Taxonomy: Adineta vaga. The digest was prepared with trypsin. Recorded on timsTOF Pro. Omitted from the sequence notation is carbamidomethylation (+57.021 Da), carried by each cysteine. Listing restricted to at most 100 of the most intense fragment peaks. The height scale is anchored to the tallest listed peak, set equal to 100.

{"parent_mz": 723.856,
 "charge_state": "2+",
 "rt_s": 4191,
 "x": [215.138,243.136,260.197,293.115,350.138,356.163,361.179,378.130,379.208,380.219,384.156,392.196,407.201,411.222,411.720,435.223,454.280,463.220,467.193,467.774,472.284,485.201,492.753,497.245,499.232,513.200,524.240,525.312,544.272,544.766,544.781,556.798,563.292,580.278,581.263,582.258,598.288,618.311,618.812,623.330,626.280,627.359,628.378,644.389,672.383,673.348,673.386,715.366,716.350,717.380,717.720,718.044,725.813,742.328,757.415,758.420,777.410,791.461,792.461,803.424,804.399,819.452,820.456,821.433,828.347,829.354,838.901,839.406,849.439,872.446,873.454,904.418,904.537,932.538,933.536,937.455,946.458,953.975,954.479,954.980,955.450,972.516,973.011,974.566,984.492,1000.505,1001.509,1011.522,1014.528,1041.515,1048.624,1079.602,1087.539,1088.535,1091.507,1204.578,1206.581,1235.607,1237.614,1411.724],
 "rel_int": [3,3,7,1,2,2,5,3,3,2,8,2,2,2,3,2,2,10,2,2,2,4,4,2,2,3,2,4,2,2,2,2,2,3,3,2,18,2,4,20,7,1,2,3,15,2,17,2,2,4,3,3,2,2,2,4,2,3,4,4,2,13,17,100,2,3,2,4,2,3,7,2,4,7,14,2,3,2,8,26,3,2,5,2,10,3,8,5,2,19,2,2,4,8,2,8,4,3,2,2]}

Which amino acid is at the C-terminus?
That is arginine (R).

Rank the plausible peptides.
LEYGYPTPFFGR, very high

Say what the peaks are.
215.138,a2
243.136,b2
379.208,y3
384.156,internal-YGY
392.196,internal-PFF
411.222,y7(2+)
435.223,a4
463.220,b4
492.753,y8(2+)
513.200,internal-EYGY
598.288,a5
623.330,y5
626.280,b5
803.424,y7-H2O
804.399,y7-NH3
821.433,y7
984.492,y8
1041.515,y9
1204.578,y10
Probable co-eluting peptide: RPLSAFFLFSQDERPDIK (3+, m/z 722.72): y2 260.197, b4 454.280, b5 525.312, y5 628.378, b6 672.383, b7 819.452, y7 872.446, b8 932.538, y8 1000.505, b9 1079.602, y9 1087.539